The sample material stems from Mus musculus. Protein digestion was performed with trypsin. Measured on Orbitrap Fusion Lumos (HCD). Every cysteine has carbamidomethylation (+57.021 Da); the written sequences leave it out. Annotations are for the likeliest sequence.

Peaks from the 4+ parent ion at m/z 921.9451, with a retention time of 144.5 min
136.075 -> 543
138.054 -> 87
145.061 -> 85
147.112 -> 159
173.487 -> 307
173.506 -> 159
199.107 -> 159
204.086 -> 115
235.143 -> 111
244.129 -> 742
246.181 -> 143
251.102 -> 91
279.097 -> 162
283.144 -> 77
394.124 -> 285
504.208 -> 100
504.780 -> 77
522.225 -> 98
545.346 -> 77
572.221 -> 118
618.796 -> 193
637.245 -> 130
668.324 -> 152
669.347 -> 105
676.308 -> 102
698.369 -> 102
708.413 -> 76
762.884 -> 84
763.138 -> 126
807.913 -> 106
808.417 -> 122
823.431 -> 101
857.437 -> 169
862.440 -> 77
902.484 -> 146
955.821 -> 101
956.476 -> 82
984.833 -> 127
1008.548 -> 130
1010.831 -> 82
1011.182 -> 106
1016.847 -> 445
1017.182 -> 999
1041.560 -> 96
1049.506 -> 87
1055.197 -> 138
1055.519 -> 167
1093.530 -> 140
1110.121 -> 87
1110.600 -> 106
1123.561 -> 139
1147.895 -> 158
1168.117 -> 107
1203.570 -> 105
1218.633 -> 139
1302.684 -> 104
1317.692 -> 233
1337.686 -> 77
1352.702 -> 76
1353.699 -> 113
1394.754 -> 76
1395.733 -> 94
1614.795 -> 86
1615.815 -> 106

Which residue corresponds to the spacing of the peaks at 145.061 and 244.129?
The gap amounts to 99.068; the matching residue is valine (V) at residue mass 99.068.

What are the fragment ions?
y1 = 147.112; y2 = 246.181; y4 = 545.346; y5 = 708.413; y6 = 823.431; y8 = 1008.548; y8²⁺ = 504.780; y9 = 1123.561; y11 = 1337.686; y11²⁺ = 669.347; y12 = 1394.754; y14 = 1614.795; y14²⁺ = 807.913; y15²⁺ = 857.437; y19²⁺ = 1041.560; y25²⁺ = 1352.702; y28³⁺ = 1016.847; y29³⁺ = 1055.197; y30³⁺ = 1093.530; y31³⁺ = 1147.895; b2 = 145.061; b3 = 244.129; b5 = 522.225; b6 = 637.245; y10-H2O = 1218.633; b5-H2O = 504.208; int YD-CO = 251.102; int YD = 279.097; int YDD = 394.124; Y immonium = 136.075; y14²⁺ M+1 = 808.417; y28³⁺ M+1 = 1017.182

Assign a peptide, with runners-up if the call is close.
  SGVYDDPSCTGNVNHGVLVVGYGTLDGKDYWLVK, 99%